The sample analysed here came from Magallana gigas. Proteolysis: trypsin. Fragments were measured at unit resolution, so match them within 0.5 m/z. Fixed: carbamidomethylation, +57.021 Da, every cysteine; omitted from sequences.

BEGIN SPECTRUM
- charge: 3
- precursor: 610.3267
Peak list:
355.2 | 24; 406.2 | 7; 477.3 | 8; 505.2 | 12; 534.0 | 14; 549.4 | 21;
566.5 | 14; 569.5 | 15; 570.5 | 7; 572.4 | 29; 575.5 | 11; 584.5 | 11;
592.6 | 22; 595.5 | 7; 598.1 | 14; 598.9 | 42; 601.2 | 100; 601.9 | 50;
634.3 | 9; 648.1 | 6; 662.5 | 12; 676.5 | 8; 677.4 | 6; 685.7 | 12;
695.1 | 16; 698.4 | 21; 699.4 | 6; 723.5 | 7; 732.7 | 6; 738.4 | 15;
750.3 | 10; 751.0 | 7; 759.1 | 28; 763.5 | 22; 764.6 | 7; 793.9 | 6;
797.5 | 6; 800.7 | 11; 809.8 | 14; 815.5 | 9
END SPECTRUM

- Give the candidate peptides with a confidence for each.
  NPTQAKPDTLTIVESSK (prob. 99%)

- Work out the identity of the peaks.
  b9++: 477.3
b10++: 534.0
y5: 549.4
b11-H2O++: 575.5
b11++: 584.5
y11++: 595.5
y6: 662.5
y13++: 695.1
y14++: 759.1
y7: 763.5
y7 13C: 764.6
y15++: 809.8